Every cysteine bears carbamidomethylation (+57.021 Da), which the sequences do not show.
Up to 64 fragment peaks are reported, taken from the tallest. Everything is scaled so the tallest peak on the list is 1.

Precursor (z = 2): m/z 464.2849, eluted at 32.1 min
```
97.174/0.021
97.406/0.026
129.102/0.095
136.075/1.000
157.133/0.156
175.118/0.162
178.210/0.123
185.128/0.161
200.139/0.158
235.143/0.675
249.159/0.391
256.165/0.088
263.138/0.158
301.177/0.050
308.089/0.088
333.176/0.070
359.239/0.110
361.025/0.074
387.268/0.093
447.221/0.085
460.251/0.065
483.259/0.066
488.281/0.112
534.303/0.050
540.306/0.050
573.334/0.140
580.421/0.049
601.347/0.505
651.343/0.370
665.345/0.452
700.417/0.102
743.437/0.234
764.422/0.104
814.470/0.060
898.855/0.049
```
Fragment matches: y1 +R at 175.118 | y4 +EGV at 460.251 | y5 +L at 573.334 | y7 +AV at 743.437 | y8 +A at 814.470 | b2 +LA at 185.128 | b3 +A at 256.165 | a2 at 157.133
Proposed sequence: LAAVLEGVR
Match confidence: high, 99%
PTMs: none | Chemical formula: C41H74N12O12 | Mass error: +0.4 ppm | Intensity explained: 17% | Cleavages seen: 6 of 8 | Protein match: Putative gluconeogenesis factor (MSMEI_3002, I7G8D5) | Residues: 303-311 | Protein's organism: Mycolicibacterium smegmatis

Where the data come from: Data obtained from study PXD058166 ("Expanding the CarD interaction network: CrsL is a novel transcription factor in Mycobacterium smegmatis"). In terms of species, the sample is from Mycolicibacterium smegmatis. Sample details: material: cells; genotype: wild type (untagged); time: stationary phase (24 h); medium: Middlebrook 7H9 with 0.2% glycerol and 0.05% Tween 80; extract: anti-FLAG immunoprecipitation eluate. The protease here was trypsin. Instrument: Orbitrap Fusion Lumos; fragmentation: HCD.